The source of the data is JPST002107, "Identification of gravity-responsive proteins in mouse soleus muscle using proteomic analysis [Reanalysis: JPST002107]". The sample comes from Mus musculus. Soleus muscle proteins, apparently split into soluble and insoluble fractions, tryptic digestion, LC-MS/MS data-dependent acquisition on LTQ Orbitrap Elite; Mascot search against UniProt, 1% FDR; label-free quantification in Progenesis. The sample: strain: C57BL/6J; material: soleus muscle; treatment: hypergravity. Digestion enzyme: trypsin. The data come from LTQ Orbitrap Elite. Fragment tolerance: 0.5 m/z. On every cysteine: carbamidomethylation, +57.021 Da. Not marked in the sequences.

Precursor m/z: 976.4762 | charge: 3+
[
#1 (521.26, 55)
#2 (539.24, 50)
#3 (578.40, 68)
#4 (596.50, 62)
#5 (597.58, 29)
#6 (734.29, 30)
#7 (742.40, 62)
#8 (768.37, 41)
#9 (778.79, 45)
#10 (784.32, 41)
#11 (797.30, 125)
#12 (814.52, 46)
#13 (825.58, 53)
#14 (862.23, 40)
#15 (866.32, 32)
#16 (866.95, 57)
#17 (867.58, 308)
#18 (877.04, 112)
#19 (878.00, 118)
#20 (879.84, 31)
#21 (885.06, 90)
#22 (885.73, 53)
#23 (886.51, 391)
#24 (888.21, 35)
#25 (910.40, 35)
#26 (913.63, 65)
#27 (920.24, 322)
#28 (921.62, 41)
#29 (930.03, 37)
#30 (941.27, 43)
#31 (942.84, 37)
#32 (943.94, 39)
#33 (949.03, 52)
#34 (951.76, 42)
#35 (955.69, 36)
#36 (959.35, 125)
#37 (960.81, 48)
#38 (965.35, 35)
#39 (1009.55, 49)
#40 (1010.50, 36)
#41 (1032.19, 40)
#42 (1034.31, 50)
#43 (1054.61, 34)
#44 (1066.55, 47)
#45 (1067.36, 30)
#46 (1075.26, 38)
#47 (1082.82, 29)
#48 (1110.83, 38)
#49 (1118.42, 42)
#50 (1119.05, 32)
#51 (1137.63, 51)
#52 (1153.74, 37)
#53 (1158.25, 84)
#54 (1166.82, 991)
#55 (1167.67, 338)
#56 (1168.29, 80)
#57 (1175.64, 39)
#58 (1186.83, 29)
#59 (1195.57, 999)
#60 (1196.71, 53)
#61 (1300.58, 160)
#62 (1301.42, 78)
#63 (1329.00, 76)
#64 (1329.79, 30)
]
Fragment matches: no assignments
Proposed peptide: not identified
Neutral mass: 2926.407 Da